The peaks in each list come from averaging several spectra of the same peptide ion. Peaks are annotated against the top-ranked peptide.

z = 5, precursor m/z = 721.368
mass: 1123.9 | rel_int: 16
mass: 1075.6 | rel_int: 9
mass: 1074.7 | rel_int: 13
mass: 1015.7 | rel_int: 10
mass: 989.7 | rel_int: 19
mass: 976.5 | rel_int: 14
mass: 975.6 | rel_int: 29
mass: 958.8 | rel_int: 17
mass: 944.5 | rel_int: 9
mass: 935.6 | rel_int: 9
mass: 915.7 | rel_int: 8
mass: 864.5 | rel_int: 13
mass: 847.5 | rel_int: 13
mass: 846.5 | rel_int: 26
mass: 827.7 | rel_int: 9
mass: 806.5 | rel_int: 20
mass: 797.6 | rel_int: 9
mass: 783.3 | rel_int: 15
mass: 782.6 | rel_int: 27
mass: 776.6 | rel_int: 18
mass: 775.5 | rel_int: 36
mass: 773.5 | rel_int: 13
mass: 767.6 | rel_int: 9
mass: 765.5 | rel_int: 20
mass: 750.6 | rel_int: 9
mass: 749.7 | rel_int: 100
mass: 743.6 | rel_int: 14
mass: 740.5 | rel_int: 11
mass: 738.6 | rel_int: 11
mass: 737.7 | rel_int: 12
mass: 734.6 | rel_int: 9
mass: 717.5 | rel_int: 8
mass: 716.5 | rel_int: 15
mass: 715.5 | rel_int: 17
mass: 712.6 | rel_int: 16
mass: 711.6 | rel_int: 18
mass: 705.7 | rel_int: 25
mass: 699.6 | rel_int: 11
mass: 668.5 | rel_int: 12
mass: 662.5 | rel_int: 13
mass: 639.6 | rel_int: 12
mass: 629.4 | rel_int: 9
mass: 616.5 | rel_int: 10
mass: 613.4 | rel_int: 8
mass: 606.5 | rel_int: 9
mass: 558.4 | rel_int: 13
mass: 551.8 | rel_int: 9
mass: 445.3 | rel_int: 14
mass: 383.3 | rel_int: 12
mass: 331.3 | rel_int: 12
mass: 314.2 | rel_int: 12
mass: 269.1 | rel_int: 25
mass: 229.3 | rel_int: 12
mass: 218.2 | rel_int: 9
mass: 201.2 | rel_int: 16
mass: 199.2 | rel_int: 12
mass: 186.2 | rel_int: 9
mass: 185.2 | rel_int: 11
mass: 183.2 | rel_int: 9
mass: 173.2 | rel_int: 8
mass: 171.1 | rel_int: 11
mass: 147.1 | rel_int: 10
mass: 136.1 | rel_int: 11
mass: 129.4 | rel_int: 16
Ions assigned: 147.1 (y1 +K), 218.2 (y2 +A), 331.3 (y3 +L), 445.3 (y4 +N), 558.4 (y5 +I), 775.5 (y7 +GC[Carbamidomethyl]), 846.5 (y8 +A), 975.6 (y9 +E), 1074.7 (y10 +V), 383.3 (b4), 765.5 (b8), 864.5 (b9 +V), 935.6 (b10 +A), 827.7 (b17^2+), 958.8 (b19^2+ +YV), 1123.9 (b22^2+ +SEN), 749.7 (b22^3+), 201.2 (y2-17), 269.1 (b2 or b6^2+), 136.1 (Imm-Y), 776.6 (y7 isotope), 847.5 (y8 isotope), 976.5 (y9 isotope), 1075.6 (y10 isotope)
Peptide candidates:
- MHGGGPEVVAGKPLDHAYVSENVALVEAGC[Carbamidomethyl]INLAK	high
Modified residues: carbamidomethylation on C30
Elemental formula: C157H252N44O49S2
Calculated monoisotopic mass: 3601.8021 Da
Backbone bonds with an ion: 16 of 34
Order not fixed by the main ion series: M1-G4, G5-V8, G11-A17, Y18-V19, S20-N22, V23-L25, G29-C30

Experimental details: Organism: Zea mays. Precursors were fragmented using HCD. Expect fragment mass errors of up to 0.5 m/z.